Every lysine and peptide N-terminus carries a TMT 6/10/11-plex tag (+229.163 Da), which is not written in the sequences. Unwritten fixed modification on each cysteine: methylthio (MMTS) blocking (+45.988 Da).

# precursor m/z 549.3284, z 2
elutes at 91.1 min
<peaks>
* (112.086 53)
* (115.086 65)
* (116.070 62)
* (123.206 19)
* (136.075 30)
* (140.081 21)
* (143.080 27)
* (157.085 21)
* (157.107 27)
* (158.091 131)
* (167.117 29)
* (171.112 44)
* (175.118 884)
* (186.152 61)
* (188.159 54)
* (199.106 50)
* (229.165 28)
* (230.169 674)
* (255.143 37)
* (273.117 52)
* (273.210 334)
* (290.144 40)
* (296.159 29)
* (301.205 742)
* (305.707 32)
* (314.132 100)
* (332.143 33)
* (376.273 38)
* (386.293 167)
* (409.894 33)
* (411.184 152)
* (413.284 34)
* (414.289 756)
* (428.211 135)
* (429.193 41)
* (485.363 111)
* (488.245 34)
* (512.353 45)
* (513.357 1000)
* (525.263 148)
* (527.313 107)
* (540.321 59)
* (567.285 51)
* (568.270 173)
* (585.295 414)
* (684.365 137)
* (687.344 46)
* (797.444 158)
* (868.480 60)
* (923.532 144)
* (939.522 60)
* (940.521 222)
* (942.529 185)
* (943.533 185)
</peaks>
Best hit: ALVPPTDR (99%)
Mods: only the fixed ones
Theoretical neutral mass: 1096.6443 Da
Bonds covered: 6 of 7
Observed mass: 1096.642 Da
Stretches of unproven order: P5-T6
Annotated peaks:
175.118	y1
290.144	y2
488.245	y4
585.295	y5
684.365	y6
797.444	y7
301.205	b1
414.289	b2
513.357	b3
923.532	b7
157.107	y1-H2O
158.091	y1-NH3
273.117	y2-NH3
567.285	y5-H2O
568.270	y5-NH3
273.210	a1
386.293	a2
485.363	a3
540.321	p-H2O++
171.112	int PT-CO
199.106	int PT
296.159	int PPT
314.132	int PTD
411.184	int PPTD
112.086	imm(R-NH3)
230.169	whole tag

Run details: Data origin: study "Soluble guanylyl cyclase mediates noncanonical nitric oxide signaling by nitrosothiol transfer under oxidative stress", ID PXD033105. Organisms in this study: Mus musculus and Rattus norvegicus. Proteolytic enzyme: trypsin. Data were collected on Q Exactive HF.